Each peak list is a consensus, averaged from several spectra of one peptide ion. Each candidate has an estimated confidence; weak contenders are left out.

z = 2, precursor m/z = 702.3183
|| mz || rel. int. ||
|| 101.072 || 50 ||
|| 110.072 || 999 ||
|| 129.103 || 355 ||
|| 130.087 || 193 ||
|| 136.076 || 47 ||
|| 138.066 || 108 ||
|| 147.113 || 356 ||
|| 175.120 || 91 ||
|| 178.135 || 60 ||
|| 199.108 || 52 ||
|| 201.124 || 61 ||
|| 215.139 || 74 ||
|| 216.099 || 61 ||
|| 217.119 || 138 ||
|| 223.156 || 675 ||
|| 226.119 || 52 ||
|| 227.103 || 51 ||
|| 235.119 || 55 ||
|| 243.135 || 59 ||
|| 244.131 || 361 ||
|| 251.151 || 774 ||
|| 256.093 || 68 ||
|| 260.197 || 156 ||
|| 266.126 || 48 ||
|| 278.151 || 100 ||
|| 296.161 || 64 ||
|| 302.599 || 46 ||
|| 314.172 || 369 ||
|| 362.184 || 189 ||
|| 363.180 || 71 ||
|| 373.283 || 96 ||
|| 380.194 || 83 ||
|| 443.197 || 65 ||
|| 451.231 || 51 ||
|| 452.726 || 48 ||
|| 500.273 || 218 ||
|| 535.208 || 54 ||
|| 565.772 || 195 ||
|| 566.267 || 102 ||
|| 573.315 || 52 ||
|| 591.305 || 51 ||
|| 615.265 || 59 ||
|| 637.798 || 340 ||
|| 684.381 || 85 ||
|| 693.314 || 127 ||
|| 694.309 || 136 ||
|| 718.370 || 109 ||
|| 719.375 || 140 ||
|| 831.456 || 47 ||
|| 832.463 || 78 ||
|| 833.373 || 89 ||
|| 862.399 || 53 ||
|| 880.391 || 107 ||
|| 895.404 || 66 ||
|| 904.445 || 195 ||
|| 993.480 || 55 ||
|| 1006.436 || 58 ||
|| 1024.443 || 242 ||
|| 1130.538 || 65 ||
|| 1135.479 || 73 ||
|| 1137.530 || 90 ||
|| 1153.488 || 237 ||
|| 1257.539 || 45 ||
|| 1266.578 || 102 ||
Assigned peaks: 110.072 (imm. H), 129.103 (y1-H2O+), 130.087 (y1-NH3+), 147.113 (y1+), 215.139 (int(LE-CO)), 223.156 (a2+), 243.135 (int(LE)), 251.151 (b2+), 260.197 (y2+), 296.161 (int(LEA-H2O)), 314.172 (int(LEA)), 362.184 (b3-H2O+), 363.180 (b3-H2O+ isotope), 373.283 (y3+), 380.194 (b3+), 451.231 (b4+), 693.314 (p-H2O++), 1006.436 (y7-H2O+), 1024.443 (y7+), 1135.479 (y8-H2O+), 1153.488 (y8+), 1257.539 (b9+), 1266.578 (y9+)
Interpretation: HLEAGC(+305.07)DLLK [very high, 99%]
Calculated monoisotopic mass: 1402.6221 Da; Cleavages seen: 7 of 9; Protein match: Beta sliding clamp (dnaN, P0A988); Protein positions: 255-264; Species: Escherichia coli; Residues the ladder does not order: G5-D7

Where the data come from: Species: Escherichia coli. Acquired with HCD fragmentation.